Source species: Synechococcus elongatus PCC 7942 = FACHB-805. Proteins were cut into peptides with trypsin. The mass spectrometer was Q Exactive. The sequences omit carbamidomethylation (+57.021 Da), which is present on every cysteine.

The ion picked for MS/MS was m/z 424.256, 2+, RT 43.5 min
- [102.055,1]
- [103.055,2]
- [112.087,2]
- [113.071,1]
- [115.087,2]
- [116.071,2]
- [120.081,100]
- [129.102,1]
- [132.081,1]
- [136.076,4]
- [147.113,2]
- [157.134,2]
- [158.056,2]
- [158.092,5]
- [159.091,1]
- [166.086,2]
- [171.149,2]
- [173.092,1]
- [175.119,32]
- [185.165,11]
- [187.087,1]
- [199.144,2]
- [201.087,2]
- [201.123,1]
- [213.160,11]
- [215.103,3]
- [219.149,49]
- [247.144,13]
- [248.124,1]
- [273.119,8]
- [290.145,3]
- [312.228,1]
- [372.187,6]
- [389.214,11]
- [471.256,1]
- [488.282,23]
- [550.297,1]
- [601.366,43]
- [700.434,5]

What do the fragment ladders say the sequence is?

The precursor ion at m/z 424.256 carries charge 2+, so its neutral mass is 846.497 Da.

Beginning at water plus a proton (19.018), read the y ions from the C-terminus:
y1 175.119: +156.101 = R
y2 290.145: +115.026 = D
y3 389.214: +99.069 = V
y4 488.282: +99.068 = V
y5 601.366: +113.084 = L/I
y6 700.434: +99.068 = V
Delta (MH+ - last y): 147.07 = F

The peptide FVIVVDR is the match, with a theoretical mass of 846.496 Da. Caveat: nothing in these steps tells L from I.

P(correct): 99%
Matched peaks: y_1 = 175.119, y_2 = 290.145, y_3 = 389.214, y_4 = 488.282, y_5 = 601.366, y_6 = 700.434, b_2 = 247.144, y_1-NH3 = 158.092, y_2-NH3 = 273.119, y_3-NH3 = 372.187, y_4-NH3 = 471.256, a_2 = 219.149, VV-CO internal = 171.149, VI-CO internal = 185.165, VV internal = 199.144, VI internal = 213.160, VD internal = 215.103, VIV internal = 312.228, immonium R-NH3 = 112.087, immonium F = 120.081